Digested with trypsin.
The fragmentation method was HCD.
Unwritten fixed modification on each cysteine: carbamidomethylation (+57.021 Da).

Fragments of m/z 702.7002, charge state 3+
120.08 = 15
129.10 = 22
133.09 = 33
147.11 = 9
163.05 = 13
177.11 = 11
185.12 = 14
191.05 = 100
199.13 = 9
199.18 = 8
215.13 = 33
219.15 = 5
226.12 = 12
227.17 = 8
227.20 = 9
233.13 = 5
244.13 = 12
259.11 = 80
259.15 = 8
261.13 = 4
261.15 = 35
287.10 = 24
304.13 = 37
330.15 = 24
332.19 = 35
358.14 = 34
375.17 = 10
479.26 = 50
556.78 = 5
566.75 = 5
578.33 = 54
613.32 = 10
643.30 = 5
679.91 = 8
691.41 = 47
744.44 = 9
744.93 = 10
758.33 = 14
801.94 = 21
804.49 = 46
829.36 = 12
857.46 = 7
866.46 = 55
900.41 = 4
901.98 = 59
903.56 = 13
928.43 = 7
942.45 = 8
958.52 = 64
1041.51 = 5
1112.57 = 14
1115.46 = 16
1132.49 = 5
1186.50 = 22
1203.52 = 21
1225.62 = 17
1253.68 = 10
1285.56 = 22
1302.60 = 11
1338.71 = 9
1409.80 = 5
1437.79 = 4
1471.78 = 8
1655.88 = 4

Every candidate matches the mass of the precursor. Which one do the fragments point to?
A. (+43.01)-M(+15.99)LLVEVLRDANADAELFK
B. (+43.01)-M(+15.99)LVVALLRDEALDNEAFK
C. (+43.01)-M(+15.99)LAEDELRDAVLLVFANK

Answer: C
Matched b and y ions per candidate: 5 for A, 5 for B and 20 for C.

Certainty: high, 99%
Assignments: 120.08 -> immonium F, 129.10 -> y1-H2O, 147.11 -> y1, 163.05 -> a1, 191.05 -> b1, 199.18 -> internal LL-CO, 227.17 -> internal LL, 244.13 -> y2-NH3, 261.15 -> y2, 304.13 -> b2, 332.19 -> y3, 375.17 -> b3, 479.26 -> y4, 566.75 -> b9++, 578.33 -> y5, 679.91 -> y12++, 691.41 -> y6, 801.94 -> y14++, 804.49 -> y7, 857.46 -> y15-H2O++, 866.46 -> y15++, 901.98 -> y16++, 903.56 -> y8, 958.52 -> y17++, 1115.46 -> b9-NH3, 1132.49 -> b9, 1186.50 -> b10-NH3, 1203.52 -> b10, 1285.56 -> b11-NH3, 1302.60 -> b11